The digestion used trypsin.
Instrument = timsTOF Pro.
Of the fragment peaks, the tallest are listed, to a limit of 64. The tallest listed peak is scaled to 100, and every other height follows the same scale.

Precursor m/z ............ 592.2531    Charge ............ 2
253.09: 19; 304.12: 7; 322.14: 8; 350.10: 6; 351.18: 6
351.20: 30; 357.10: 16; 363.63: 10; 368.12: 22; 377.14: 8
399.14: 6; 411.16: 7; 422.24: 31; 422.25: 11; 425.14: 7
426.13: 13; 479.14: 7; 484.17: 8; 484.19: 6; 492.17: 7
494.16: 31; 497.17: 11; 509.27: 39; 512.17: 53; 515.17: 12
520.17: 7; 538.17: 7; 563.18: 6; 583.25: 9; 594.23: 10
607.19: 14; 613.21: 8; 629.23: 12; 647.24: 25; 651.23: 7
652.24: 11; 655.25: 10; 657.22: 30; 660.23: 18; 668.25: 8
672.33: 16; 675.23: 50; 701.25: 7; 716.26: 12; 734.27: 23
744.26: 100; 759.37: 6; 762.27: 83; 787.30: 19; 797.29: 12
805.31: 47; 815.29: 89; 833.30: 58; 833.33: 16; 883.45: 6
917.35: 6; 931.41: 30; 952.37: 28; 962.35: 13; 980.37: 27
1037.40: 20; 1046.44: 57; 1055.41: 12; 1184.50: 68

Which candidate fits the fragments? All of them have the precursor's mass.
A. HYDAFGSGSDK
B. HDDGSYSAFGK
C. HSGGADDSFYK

The answer is HDDGSYSAFGK, option B. Looking at matched b and y ions, we get 2 for A, 16 for B and 2 for C.

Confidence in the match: 99%
Fragment ions:
- b2, 253.09
- int. YSA, 322.14
- b3-H2O, 350.10
- y3, 351.20
- b3, 368.12
- y4, 422.24
- b4, 425.14
- b5-H2O, 494.16
- y5, 509.27
- b5, 512.17
- prec-H2O^2, 583.25
- a6, 647.24
- b6-H2O, 657.22
- y6, 672.33
- b6, 675.23
- a7, 734.27
- b7-H2O, 744.26
- y7, 759.37
- b7, 762.27
- a8, 805.31
- b8-H2O, 815.29
- b8, 833.30
- y9, 931.41
- a9, 952.37
- b9-H2O, 962.35
- b9, 980.37
- b10, 1037.40
- y10, 1046.44